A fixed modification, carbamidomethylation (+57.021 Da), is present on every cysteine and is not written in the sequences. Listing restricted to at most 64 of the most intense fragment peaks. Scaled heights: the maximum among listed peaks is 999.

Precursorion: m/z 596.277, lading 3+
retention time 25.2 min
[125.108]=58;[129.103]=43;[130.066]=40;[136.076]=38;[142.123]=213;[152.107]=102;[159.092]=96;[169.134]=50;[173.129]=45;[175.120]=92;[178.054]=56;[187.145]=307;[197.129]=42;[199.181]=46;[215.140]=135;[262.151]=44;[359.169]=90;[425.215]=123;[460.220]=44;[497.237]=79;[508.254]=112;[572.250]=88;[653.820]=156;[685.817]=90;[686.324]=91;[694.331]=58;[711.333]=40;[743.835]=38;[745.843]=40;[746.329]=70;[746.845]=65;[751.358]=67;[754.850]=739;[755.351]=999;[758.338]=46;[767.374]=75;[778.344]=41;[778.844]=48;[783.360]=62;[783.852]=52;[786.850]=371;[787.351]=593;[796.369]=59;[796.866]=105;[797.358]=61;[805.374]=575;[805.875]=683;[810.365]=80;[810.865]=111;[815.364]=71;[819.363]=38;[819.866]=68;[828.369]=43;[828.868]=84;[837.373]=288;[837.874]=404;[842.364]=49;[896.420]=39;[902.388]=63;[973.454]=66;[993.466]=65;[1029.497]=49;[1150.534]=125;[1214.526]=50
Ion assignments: {"y1+": 175.120, "y2+": 262.151, "y3+": 425.215, "y4+": 572.250, "y5+": 758.338, "y7+": 902.388, "y10+": 1214.526, "y11++": 685.817, "y13++": 786.850, "y14++": 837.373, "b2+": 215.140, "b10+": 1029.497, "y4-CH4SO+": 508.254, "y5-CH4SO+": 694.331, "y6-CH4SO+": 751.358, "y10-CH4SO+": 1150.534, "y11-CH4SO++": 653.820, "y13-CH4SO++": 754.850, "y13-NH3++": 778.344, "y14-CH4SO++": 805.374, "y14-H2O++": 828.369, "y14-NH3++": 828.868, "b2-H2O+": 197.129, "a2+": 187.145, "int SDR": 359.169, "int TSDR": 460.220, "Y immonium": 136.076, "W immonium": 159.092, "y11++ isotope": 686.324, "y13-CH4SO++ isotope": 755.351, "y13-NH3++ isotope": 778.844, "y13++ isotope": 787.351, "y14-CH4SO++ isotope": 805.875, "y14++ isotope": 837.874}
Match: LTSDRPSQSGWM[+15.9949]YSR, probability 0.99
Formula: C75H115N23O26S
Bonds covered: 10 of 14
Taxon: Gibberella zeae
Stretches of unproven order: S3-D4, P6-Q8, S9-G10

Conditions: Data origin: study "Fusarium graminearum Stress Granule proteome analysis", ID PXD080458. The sample comes from Fusarium graminearum. Experimental condition: extract: stress granule-enriched fraction. The enzyme used for digestion was trypsin. The data come from Q Exactive.